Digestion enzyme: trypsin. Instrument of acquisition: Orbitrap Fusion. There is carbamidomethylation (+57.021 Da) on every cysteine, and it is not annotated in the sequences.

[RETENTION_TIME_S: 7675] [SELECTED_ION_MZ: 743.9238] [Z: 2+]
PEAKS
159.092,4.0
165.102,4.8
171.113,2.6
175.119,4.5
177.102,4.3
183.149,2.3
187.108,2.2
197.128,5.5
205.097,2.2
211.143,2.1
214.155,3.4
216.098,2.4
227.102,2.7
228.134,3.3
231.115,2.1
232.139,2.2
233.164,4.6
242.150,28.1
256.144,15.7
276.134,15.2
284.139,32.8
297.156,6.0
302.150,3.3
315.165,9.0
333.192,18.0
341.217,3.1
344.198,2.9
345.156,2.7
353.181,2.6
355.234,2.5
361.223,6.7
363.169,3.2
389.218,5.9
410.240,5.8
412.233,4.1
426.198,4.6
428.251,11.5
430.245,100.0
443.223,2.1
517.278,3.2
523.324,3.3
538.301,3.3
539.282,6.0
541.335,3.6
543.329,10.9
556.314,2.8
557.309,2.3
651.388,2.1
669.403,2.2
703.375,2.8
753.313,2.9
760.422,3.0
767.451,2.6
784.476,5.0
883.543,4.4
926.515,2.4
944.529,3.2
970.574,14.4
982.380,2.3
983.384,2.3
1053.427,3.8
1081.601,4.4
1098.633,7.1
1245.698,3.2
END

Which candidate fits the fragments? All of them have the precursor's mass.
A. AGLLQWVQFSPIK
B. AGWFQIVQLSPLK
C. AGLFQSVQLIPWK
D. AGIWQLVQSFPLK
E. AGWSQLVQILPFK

C fits best. The b and y ions that match come to 3 for A, 0 for B, 13 for C, 2 for D and 1 for E.

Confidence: almost certain, 99%
Annotation:
159.092: Imm-W
171.113: int. GL
183.149: int. IP-CO
187.108: int. SV
211.143: int. IP
214.155: a3
216.098: int. QS
228.134: int. VQ
242.150: b3
256.144: int. PW-CO
276.134: int. FQ
284.139: int. PW
297.156: int. QSV-H2O
315.165: int. QSV
333.192: y2
341.217: int. VQL
345.156: int. FQS-H2O
355.234: int. QLI
361.223: a4
363.169: int. FQS
389.218: b4
412.233: y3-H2O
428.251: int. SVQL
430.245: y3
443.223: int. QSVQ
517.278: b5
543.329: y4
703.375: b7
767.451: y6-NH3
784.476: y6
883.543: y7
926.515: b9-H2O
944.529: b9
970.574: y8
1081.601: y9-NH3
1098.633: y9
1245.698: y10